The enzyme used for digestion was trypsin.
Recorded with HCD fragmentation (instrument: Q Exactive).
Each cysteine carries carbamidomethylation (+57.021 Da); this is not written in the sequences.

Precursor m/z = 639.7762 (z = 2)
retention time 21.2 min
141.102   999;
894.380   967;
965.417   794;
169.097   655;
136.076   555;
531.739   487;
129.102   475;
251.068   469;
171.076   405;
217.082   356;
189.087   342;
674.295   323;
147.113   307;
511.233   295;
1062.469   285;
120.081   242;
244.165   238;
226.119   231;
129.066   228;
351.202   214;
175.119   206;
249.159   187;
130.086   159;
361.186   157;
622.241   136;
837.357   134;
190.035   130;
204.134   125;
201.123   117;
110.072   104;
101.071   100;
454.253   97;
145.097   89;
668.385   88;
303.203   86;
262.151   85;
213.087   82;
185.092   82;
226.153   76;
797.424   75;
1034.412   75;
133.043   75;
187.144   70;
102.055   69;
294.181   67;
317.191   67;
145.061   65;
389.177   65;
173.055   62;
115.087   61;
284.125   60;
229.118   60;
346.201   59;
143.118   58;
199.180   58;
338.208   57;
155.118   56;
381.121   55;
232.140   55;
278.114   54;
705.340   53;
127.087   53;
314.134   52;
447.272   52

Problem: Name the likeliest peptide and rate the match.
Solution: TDPAGYYCGFK (99%)

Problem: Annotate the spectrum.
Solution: 101.071 [internal AG-CO], 120.081 [imm. F], 129.066 [internal AG], 129.102 [y1-H2O+], 130.086 [y1-NH3+], 133.043 [imm. C(cam)], 136.076 [imm. Y], 141.102 [internal PA-CO], 147.113 [y1+], 169.097 [internal PA], 185.092 [internal DP-CO], 189.087 [a2+], 213.087 [internal DP], 217.082 [b2+], 226.119 [internal PAG], 284.125 [internal DPA], 294.181 [y2+], 314.134 [b3+], 351.202 [y3+], 381.121 [internal YCG], 511.233 [y4+], 531.739 [y9++], 674.295 [y5+], 837.357 [y6+], 894.380 [y7+], 965.417 [y8+], 1062.469 [y9+]

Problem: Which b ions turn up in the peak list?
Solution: b2 and b3.

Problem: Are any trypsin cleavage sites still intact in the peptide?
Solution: None.

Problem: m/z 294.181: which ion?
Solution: m/z 294.181 is assigned as y2+, that is, the last 2 residues (FK), charge 1+.

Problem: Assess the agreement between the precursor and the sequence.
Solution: Error -0.6 ppm vs. calculated m/z 639.7766.